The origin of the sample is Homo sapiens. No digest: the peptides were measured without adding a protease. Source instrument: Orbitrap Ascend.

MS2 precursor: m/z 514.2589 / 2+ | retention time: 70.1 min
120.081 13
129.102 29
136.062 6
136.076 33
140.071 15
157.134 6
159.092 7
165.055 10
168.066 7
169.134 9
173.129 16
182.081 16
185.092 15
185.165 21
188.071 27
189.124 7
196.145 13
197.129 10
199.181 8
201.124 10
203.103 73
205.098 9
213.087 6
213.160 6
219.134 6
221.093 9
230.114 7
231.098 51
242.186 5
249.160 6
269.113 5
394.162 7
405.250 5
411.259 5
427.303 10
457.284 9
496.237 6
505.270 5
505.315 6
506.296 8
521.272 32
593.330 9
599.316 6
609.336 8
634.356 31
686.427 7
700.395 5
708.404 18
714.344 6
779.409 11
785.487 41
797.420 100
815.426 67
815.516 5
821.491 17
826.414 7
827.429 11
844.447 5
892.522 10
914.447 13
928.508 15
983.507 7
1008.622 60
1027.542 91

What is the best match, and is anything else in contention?
* TEYLKTSW, 99%

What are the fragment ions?
- imm Y, 136.076
- imm W, 159.092
- a2, 203.103
- y1, 205.098
- b2-18, 213.087
- b2, 231.098
- b3, 394.162
- YLK internal, 405.250
- YLKT internal, 506.296
- y4, 521.272
- y5, 634.356
- y6-18, 779.409
- y6, 797.420

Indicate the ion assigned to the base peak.
The signal at m/z 797.420 is annotated y6: the last 6 residues (YLKTSW), charge 1+.